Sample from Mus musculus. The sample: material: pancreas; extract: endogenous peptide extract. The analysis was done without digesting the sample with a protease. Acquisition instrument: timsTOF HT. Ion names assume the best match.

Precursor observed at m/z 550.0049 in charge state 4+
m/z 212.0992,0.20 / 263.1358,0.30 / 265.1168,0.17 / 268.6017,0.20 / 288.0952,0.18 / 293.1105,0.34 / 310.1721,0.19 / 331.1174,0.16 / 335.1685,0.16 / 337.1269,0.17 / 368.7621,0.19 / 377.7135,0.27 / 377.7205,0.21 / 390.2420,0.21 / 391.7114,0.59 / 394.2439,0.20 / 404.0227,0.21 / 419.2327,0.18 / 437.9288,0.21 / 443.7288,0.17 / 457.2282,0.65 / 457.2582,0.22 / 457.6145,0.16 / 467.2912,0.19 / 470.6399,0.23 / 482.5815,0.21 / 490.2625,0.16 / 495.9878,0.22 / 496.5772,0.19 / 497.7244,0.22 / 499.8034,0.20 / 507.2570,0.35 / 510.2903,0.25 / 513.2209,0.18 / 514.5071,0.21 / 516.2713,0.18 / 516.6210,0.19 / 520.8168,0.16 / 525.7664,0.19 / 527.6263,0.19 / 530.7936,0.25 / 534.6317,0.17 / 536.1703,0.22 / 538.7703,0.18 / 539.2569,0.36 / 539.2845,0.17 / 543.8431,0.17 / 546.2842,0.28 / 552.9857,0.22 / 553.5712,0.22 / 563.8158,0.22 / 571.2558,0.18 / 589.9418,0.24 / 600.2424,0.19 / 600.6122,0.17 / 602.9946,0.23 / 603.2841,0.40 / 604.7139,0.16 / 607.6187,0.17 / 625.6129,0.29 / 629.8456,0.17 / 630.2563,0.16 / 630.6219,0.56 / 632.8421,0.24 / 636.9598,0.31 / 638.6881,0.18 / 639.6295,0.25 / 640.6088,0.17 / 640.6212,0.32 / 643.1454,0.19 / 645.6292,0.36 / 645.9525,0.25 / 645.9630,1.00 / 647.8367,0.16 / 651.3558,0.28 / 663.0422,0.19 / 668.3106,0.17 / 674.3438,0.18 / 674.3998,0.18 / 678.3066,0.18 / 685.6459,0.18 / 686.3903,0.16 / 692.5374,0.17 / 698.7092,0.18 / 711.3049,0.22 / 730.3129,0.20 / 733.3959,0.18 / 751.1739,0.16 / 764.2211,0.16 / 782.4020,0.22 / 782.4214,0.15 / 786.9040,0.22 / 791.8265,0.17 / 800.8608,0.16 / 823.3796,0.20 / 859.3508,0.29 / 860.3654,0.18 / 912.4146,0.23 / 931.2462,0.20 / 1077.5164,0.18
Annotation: 457.2282 (b7++), 391.7114 (b6++), 603.2841 (b9++), 645.6292 (b15+++), 263.1358 (y2+), 538.7703 (b8++), 607.6187 (b14+++), 335.1685 (b5++), 782.4214 (b6+)
Peptide: HMRFPLMYEENSRENPF [strong, 90%]
Modifications: none | Formula: C97H141N27O28S2 | Theoretical neutral mass: 2195.9881 Da | Error: +1.1 ppm | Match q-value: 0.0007 | From protein: Secretogranin-2 (Scg2, Q03517) | Observed mass: 2195.990 Da | Order taken from the database: H1-P5, E10-E14, P16-F17